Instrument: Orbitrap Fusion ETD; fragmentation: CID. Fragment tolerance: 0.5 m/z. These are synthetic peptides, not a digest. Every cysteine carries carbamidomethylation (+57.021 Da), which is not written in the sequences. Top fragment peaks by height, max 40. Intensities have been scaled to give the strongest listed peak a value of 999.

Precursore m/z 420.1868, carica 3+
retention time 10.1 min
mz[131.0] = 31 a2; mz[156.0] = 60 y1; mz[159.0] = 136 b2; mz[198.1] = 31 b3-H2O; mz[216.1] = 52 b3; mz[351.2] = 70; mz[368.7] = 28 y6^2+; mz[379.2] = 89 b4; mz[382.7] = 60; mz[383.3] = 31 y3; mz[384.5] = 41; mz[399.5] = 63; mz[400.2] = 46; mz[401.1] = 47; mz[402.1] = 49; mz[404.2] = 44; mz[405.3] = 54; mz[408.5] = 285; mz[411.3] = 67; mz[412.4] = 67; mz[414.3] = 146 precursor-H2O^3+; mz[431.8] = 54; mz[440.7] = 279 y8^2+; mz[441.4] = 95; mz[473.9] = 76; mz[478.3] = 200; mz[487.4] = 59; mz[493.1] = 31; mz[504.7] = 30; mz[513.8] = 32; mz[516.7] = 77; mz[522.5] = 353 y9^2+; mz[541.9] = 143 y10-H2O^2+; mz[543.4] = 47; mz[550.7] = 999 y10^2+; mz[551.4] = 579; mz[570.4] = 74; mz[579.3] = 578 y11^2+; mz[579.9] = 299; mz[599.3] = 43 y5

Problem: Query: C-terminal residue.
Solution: H (histidine).

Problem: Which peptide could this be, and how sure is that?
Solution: TGGYGSHSEVQH, 99%

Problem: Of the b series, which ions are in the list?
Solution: b2, b3 and b4.

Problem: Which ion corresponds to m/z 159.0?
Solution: m/z 159.0 is due to b2, that is, the first 2 residues (TG), charge 1+.

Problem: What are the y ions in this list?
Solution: y1, y3, y5, y6, y8, y9, y10 and y11.